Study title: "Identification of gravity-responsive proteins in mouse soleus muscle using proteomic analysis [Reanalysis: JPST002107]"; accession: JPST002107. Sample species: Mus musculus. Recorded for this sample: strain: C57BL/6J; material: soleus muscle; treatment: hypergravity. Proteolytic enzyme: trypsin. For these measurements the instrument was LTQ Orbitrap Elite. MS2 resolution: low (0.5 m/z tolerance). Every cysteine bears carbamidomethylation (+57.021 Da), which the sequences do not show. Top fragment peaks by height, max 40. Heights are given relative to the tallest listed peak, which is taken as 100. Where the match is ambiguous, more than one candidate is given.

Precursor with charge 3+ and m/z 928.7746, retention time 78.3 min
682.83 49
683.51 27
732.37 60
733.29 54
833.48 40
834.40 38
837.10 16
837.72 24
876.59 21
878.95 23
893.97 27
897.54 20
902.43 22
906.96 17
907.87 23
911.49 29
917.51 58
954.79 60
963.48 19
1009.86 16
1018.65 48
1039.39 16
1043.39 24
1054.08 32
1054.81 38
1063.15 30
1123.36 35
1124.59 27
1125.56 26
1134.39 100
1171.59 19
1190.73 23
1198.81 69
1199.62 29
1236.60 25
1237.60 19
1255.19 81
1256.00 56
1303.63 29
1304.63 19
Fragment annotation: y_11^2+ 682.83, y_12^2+ 732.37, y_14^2+ 833.48, y_21^3+ 837.10, y_15^2+ 897.54, b_15-H2O^2+ 902.43, b_15^2+ 911.49, y_16^2+ 954.79, y_8 963.48, y_17^2+ 1018.65, y_18^2+ 1054.08, y_9 1123.36, y_19^2+ 1134.39, y_20^2+ 1198.81, y_10 1236.60, y_10 M+1 1237.60, y_21^2+ 1255.19
Best candidate: QFLECAQNQSDVKLCEGFNEVLR (prob. 99%)
Formula: C118H186N34O40S2 | Precursor error: +0.5 ppm | Share of listed intensity explained: 52% | Backbone bonds with an ion: 13 of 22 | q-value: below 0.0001 | Observed mass: 2783.302 Da | Order not fixed by the main ion series: Q1-F2, S10-D11, E16-R23